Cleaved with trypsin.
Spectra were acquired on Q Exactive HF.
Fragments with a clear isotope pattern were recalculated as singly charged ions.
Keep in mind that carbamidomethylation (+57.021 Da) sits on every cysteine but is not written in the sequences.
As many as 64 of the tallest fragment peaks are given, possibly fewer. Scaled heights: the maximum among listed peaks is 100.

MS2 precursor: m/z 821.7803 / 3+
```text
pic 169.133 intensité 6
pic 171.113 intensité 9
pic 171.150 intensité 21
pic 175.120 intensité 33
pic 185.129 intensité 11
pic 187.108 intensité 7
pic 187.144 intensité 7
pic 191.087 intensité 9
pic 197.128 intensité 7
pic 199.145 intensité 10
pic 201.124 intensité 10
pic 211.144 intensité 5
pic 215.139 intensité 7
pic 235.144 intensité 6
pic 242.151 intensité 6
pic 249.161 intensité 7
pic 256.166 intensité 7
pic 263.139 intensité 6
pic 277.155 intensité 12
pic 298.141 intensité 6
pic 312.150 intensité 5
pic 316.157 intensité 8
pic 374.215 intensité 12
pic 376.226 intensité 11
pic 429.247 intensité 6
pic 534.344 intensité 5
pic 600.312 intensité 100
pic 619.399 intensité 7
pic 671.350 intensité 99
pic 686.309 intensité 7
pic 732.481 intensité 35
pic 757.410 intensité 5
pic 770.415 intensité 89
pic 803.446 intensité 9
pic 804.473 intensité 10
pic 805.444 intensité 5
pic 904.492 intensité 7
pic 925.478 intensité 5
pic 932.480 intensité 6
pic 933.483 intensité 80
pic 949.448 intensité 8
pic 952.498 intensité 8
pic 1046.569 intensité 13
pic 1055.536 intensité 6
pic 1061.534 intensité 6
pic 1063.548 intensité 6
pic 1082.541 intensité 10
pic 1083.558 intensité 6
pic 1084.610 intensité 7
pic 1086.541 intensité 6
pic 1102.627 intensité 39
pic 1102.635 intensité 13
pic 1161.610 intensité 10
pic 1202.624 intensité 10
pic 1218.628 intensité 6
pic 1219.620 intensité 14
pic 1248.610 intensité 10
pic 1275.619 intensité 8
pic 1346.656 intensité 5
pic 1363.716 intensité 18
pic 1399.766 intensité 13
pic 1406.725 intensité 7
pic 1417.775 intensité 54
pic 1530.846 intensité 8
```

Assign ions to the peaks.
171.113 (internal GL) | 171.150 (a(2)) | 175.120 (y(1)) | 199.145 (b(2)) | 201.124 (internal IS) | 211.144 (internal LP) | 235.144 (internal YV-CO) | 249.161 (internal LY-CO) | 256.166 (b(3)) | 263.139 (internal YV) | 277.155 (internal LY) | 298.141 (internal APE) | 374.215 (y(3)) | 376.226 (internal LYV) | 600.312 (y(5)) | 619.399 (b(6)) | 671.350 (y(6)) | 732.481 (b(7)) | 770.415 (y(7)) | 933.483 (y(8)) | 1046.569 (y(9)) | 1084.610 (b(11)-H2O) | 1102.627 (b(11)) | 1161.610 (y(10)) | 1248.610 (y(11)) | 1399.766 (b(14)-H2O) | 1417.775 (b(14)) | 1530.846 (b(15))

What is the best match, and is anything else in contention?
VVGLLHLPGSEISDLYVAPEAQR
Estimated probability: 99%